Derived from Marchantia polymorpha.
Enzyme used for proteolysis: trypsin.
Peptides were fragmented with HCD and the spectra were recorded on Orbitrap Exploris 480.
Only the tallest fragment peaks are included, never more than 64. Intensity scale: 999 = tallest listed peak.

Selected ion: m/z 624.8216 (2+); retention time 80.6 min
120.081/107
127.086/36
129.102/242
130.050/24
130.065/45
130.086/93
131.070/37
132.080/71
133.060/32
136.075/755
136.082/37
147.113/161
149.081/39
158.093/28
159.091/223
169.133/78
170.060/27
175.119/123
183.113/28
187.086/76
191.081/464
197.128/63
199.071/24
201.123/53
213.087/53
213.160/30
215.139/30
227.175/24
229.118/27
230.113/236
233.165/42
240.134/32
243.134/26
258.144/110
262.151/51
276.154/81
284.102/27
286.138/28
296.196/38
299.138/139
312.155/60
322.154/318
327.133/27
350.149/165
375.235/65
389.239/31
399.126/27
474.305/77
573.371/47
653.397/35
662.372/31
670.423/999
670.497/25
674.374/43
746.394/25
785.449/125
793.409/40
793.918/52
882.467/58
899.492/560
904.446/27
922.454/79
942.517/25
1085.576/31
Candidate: YWNDPVVLSR
Assignment confidence: very high, 99%
Modifications: none | Precursor mass error: -1.0 ppm | Explained intensity: 60% | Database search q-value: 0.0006 | Taxon: Marchantia polymorpha | Precursor neutral mass: 1247.629 Da | Order taken from the database: none
Marked peaks:
175.119 → y1
262.151 → y2
375.235 → y3
474.305 → y4
573.371 → y5
670.423 → y6
785.449 → y7
899.492 → y8
1085.576 → y9
350.149 → b2
158.093 → y1-NH3
653.397 → y6-NH3
882.467 → y8-NH3
322.154 → a2
169.133 → internal PV-CO
183.113 → internal LS-H2O
197.128 → internal PV
201.123 → internal LS
213.087 → internal DP
213.160 → internal VL
296.196 → internal PVV
312.155 → internal DPV
136.075 → immonium Y
159.091 → immonium W